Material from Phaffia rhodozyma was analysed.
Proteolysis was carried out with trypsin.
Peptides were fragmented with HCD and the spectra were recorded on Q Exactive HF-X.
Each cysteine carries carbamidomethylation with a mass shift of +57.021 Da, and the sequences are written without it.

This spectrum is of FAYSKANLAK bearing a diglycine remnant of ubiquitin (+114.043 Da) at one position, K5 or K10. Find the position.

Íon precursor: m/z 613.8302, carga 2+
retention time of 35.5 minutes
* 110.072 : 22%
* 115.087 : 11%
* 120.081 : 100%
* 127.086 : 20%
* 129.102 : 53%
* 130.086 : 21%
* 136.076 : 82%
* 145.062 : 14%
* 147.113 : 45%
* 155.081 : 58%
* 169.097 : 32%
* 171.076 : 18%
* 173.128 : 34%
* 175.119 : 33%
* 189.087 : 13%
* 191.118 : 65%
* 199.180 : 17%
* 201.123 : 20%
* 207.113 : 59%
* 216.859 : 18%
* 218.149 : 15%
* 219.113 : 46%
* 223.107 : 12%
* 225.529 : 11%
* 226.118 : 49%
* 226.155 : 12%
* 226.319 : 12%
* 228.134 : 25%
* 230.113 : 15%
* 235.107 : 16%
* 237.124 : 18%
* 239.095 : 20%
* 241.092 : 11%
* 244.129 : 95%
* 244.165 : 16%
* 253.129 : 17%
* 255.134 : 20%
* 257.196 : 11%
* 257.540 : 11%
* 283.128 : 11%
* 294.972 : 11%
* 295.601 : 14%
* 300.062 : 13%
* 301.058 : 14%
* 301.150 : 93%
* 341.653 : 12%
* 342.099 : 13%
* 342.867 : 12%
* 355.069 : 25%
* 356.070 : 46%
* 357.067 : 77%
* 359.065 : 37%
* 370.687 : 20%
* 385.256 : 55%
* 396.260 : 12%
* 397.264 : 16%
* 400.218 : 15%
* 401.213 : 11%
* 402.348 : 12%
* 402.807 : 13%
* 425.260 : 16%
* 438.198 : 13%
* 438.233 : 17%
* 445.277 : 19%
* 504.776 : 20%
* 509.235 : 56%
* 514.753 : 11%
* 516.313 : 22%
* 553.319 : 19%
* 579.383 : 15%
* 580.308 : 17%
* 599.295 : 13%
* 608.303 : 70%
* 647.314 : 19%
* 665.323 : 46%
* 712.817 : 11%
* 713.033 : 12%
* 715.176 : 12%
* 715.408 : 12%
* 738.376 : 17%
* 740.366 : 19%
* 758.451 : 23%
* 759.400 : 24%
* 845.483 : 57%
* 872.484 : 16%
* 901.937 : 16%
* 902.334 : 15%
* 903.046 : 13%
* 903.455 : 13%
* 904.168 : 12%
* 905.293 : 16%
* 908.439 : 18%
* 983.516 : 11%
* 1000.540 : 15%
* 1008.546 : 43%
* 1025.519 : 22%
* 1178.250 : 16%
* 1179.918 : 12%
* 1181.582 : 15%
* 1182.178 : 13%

The answer is K5, corresponding to FAYSK(gg)ANLAK. The signal assigned to y1 at 147.113, y2 at 218.149 and y5 at 516.313 is compatible with K5 and not with K10.

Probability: 0.99
Fragment assignments: 120.081 -> immonium F, 136.076 -> immonium Y, 191.118 -> a2, 845.483 -> y7, 129.102 -> y1-H2O, 219.113 -> b2, 147.113 -> y1, 1008.546 -> y8, 758.451 -> y6, 516.313 -> y5, 130.086 -> y1-NH3, 201.123 -> y2-NH3, 504.776 -> y8^2+, 445.277 -> y4, 218.149 -> y2, 401.213 -> SK(gg)A internal